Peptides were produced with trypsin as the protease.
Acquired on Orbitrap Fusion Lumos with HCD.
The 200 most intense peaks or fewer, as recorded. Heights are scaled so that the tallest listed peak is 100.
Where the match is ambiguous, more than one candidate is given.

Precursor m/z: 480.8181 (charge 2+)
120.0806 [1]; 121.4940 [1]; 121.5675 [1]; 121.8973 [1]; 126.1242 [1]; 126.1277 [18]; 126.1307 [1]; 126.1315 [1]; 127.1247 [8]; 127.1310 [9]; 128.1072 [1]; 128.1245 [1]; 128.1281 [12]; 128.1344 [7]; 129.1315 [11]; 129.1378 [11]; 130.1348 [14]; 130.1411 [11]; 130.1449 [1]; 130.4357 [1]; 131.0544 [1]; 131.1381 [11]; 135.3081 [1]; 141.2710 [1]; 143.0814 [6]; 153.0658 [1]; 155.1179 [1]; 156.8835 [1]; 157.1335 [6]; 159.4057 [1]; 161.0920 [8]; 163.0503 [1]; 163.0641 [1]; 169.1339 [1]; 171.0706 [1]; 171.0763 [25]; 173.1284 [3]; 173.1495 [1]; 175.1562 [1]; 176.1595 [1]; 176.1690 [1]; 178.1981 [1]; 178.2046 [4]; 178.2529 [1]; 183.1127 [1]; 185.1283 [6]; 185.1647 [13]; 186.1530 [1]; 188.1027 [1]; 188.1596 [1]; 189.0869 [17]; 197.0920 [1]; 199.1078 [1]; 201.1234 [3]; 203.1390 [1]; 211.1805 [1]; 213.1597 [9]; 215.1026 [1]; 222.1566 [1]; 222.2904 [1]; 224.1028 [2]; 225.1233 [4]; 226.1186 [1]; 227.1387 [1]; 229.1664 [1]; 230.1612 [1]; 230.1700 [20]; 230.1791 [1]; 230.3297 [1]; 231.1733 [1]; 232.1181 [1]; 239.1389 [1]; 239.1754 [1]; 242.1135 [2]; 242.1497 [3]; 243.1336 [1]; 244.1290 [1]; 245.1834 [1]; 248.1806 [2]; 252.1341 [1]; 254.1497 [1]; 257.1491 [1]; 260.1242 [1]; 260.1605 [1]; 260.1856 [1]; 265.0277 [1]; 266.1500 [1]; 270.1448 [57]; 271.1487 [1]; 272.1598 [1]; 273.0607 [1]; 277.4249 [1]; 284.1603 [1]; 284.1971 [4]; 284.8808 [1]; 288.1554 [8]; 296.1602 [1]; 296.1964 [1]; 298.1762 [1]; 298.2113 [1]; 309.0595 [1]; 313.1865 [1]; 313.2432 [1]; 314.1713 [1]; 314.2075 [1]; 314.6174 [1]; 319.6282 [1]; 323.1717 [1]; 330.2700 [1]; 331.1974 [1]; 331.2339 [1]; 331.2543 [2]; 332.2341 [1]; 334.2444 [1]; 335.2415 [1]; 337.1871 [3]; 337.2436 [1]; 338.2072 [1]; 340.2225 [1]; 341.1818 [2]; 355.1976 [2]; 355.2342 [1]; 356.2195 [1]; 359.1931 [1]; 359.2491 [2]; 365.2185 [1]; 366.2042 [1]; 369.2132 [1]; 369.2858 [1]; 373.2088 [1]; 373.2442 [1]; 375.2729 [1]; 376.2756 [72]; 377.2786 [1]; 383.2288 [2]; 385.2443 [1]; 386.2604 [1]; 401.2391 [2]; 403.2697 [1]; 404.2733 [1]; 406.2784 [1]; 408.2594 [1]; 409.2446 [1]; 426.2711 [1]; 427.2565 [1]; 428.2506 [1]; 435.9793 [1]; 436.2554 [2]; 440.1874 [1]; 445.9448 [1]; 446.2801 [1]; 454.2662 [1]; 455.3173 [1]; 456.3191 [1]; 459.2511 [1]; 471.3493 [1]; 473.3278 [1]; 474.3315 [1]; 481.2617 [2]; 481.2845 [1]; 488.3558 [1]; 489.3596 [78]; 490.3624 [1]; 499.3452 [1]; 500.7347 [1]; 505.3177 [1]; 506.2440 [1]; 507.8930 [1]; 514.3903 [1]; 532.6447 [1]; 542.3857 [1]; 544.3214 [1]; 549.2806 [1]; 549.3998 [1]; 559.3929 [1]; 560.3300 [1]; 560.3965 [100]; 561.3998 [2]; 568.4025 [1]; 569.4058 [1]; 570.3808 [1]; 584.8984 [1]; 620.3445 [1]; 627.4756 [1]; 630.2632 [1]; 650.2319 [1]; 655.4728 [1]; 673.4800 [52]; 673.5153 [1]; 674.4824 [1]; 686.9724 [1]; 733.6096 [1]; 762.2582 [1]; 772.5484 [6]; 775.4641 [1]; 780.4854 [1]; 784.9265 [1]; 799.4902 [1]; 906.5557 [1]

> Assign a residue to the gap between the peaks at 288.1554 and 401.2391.
Gap: 113.0837 | Match: leucine or isoleucine (L/I) | Residue mass: 113.0841

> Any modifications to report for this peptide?
Yes - a TMT 6/10/11-plex tag on K7.

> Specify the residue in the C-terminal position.
Lysine, K.

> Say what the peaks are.
376.2756,y1
489.3596,y2
560.3965,y3
673.4800,y4
337.2436,y4^2
772.5484,y5
189.0869,b2
288.1554,b3
401.2391,b4
359.2491,y1-17
471.3493,y2-18
542.3857,y3-18
655.4728,y4-18
171.0763,b2-18
270.1448,b3-18
383.2288,b4-18
454.2662,b5-18
161.0920,a2
260.1605,a3
373.2442,a4
157.1335,int LA-28
173.1284,int TV-28
183.1127,int TV-18
185.1283,int LA
185.1647,int VL-28
201.1234,int TV
213.1597,int VL
284.1971,int VLA
296.1964,int TVL-18
298.2113,int LAL
314.2075,int TVL
385.2443,int TVLA
230.1700,intact tag
126.1242,reporter
126.1277,reporter
126.1307,reporter
126.1315,reporter
127.1247,reporter
127.1310,reporter
128.1245,reporter
128.1281,reporter
128.1344,reporter
129.1315,reporter
129.1378,reporter
130.1348,reporter
130.1411,reporter
130.1449,reporter
131.1381,reporter
231.1733,intact tag 13C
271.1487,b3-18 13C
377.2786,y1 13C
490.3624,y2 13C
561.3998,y3 13C
674.4824,y4 13C

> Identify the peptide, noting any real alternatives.
STVLALK(tmt) (almost certain)

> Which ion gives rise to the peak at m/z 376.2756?
The signal at m/z 376.2756 is annotated y1: the last residue (K), charge 1+.

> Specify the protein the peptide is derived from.
L-xylulose reductase (Dcxr, Q91X52), residues 22 to 28 (other genes whose proteins hold it: 1).

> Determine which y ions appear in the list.
y1, y2, y3, y4 and y5.

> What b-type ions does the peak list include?
b2, b3 and b4.